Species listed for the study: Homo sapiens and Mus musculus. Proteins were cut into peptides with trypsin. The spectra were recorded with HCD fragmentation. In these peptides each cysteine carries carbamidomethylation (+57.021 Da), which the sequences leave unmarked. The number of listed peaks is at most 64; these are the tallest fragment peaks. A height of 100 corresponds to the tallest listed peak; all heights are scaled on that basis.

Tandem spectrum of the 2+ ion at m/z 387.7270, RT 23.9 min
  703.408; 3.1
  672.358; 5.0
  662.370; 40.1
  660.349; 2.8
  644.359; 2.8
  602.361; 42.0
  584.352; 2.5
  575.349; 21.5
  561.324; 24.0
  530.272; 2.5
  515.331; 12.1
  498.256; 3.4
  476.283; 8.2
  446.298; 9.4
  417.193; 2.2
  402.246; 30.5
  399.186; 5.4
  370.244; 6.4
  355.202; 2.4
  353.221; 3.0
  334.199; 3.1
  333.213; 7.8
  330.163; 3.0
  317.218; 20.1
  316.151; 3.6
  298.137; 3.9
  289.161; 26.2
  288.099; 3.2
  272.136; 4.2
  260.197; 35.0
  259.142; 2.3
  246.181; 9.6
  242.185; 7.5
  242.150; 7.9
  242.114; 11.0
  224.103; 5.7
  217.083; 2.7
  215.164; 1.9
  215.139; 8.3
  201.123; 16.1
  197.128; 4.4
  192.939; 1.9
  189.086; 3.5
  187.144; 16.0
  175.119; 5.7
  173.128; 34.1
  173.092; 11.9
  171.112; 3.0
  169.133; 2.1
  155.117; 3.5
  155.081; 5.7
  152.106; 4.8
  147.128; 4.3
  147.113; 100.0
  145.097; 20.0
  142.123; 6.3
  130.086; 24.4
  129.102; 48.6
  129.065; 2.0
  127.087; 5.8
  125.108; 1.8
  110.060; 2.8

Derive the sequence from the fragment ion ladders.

Charge 2+ and m/z 387.7270 put the neutral mass of the precursor at 773.439 Da.

y ions in order from the C-terminus, measured from water plus a proton (19.018):
y1 175.119: +156.101 = R
y 289.161: +114.042 = perhaps N, or G + G
y 402.246: +113.085 = L/I
y 515.331: +113.085 = L/I
y 602.361: +87.030 = S
y 703.408: +101.047 = T
From the last y ion to the whole peptide (MH+): 71.04 = A

The steps fix ATSLL[114.042]R, where a mass stands for residues that they leave open. Any L could be I.

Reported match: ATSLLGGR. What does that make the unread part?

114.042 Da is GG, whose residues add up to 114.043.
Calculated mass 773.440 Da; observed 773.439 Da.

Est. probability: 0.99
Peak annotations:
145.097	a2
155.081	b2-18
173.092	b2
175.119	y1
242.114	b3-18
272.136	y3-17
289.161	y3
402.246	y4
515.331	y5
584.352	y6-18
602.361	y6
703.408	y7